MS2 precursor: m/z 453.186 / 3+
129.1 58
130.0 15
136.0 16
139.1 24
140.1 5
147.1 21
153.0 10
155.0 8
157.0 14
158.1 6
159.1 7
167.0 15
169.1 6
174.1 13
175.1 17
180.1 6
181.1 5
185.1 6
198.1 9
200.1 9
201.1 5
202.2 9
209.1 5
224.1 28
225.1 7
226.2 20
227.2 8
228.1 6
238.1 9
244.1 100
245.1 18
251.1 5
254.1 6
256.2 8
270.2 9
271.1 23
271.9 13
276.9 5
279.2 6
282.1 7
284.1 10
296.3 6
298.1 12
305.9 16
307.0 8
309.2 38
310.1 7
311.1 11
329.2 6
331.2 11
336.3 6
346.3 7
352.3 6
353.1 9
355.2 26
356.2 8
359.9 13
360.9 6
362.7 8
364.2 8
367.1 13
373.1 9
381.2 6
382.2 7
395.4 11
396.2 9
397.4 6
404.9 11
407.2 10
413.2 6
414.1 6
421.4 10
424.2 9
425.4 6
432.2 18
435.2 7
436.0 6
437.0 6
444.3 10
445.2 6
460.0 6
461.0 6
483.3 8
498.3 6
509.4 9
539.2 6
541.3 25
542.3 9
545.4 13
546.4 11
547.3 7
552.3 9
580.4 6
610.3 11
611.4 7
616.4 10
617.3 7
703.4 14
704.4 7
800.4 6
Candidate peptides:
1. S[Phospho]PGEAKS[Phospho]PAEPK, probability 0.99
Mods: phosphorylation on S1 and phosphorylation on S7; Calculated monoisotopic mass: 1356.5364 Da; Matched intensity: 27%; Source protein: Neurofilament heavy polypeptide (Nefh, P19246); Taxon: Mus musculus
Annotated peaks:
m/z 129.1: y1-H2O
m/z 147.1: y1
m/z 167.0: b2-H3PO4
m/z 224.1: b3-H3PO4
m/z 244.1: y2
m/z 353.1: b4-H3PO4
m/z 373.1: y3
m/z 424.2: b5-H3PO4
m/z 444.3: y4 or b9-H3PO4++
m/z 541.3: y5
m/z 542.3: y5 13C
m/z 552.3: b6-H3PO4
m/z 610.3: y6-H3PO4

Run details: This one is from Mus musculus. The mass spectrometer used for acquisition was Orbitrap Fusion Lumos. Fragment tolerance: 0.5 m/z.